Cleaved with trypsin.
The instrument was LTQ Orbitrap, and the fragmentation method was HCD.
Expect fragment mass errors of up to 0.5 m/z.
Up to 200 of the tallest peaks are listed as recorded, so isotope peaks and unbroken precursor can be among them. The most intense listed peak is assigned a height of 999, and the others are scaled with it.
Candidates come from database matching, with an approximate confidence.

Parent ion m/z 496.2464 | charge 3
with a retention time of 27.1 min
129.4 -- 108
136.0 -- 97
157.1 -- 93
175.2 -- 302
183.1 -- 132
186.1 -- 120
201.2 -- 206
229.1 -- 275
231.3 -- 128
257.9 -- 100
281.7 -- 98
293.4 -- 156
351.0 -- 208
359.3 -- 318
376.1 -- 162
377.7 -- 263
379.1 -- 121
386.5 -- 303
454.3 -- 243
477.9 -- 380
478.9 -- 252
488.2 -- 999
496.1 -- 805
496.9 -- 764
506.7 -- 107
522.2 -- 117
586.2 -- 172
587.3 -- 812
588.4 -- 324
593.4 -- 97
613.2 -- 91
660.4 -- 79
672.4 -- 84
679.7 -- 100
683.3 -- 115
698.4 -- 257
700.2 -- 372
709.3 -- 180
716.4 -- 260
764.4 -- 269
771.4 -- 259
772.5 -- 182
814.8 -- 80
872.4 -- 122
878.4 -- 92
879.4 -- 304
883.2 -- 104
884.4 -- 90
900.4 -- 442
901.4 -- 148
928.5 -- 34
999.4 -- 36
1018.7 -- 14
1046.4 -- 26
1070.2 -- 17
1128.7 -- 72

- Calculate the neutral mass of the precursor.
  Applying (m/z − 1.00728) × 3 yields 1485.717 Da.

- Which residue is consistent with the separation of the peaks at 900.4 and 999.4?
  They sit 99.0 apart, and that matches valine (V) (residue mass 99.1).

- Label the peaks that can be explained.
  175.2 [y1], 359.3 [y3], 488.2 [y4], 587.3 [y5], 716.4 [y6], 586.2 [b5], 700.2 [b6], 351.0 [b6++], 771.4 [b7], 386.5 [b7++], 900.4 [b8], 999.4 [b9], 157.1 [y1-H2O], 229.1 [y2-NH3], 698.4 [y6-H2O], 454.3 [b4-NH3], 377.7 [b7-NH3++ or b7-H2O++], 588.4 [y5 M+1]

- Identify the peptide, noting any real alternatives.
  ADRQDNAEVEIAR (prob. 0.99)